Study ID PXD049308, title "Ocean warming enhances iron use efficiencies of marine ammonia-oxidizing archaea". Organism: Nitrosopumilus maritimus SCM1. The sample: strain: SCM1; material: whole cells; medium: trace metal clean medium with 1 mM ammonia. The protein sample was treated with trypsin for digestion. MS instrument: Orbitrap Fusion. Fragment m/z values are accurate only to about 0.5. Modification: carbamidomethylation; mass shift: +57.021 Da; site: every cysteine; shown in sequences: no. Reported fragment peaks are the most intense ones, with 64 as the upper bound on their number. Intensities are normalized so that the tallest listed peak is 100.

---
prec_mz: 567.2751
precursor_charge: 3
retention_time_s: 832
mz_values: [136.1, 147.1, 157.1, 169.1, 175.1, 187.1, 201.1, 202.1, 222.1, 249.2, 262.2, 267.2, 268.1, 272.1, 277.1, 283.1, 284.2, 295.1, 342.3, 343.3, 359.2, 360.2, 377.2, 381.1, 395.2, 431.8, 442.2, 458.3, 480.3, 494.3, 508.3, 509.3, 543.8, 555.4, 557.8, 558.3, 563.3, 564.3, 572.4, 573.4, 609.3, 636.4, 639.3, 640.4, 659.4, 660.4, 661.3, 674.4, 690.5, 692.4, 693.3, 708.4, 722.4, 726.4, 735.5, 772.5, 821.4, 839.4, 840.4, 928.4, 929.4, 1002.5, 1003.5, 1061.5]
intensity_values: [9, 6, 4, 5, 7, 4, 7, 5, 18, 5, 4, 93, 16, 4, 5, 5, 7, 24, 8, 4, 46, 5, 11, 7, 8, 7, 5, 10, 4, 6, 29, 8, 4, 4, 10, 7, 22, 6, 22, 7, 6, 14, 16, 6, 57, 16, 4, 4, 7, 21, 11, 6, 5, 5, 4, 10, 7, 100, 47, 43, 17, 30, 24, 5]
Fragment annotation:
* 175.1 = y1
* 249.2 = b2-H2O
* 262.2 = y2
* 267.2 = b2
* 342.3 = y3-NH3
* 359.2 = y3
* 360.2 = y3 M+1
* 377.2 = b3-H2O
* 395.2 = b3
* 458.3 = y4
* 480.3 = a4
* 508.3 = b4
* 509.3 = b4 M+1
* 555.4 = y5-NH3
* 572.4 = y5
* 573.4 = y5 M+1
* 639.3 = b5
* 640.4 = b5 M+1
* 659.4 = y6
* 660.4 = y6 M+1
* 726.4 = b6
* 772.5 = y7
* 928.4 = b8
* 929.4 = b8 M+1
* 1061.5 = y10
Proposed peptide: HEQIMSSDISNVPSR (0.99)
Monoisotopic mass: 1698.7995 Da; Precursor error: +2.3 ppm; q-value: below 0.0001; From protein: D-alanine--D-alanine ligase (Nmar_1008, A9A3H2); Taxon: Nitrosopumilus maritimus; Precursor neutral mass: 1698.803 Da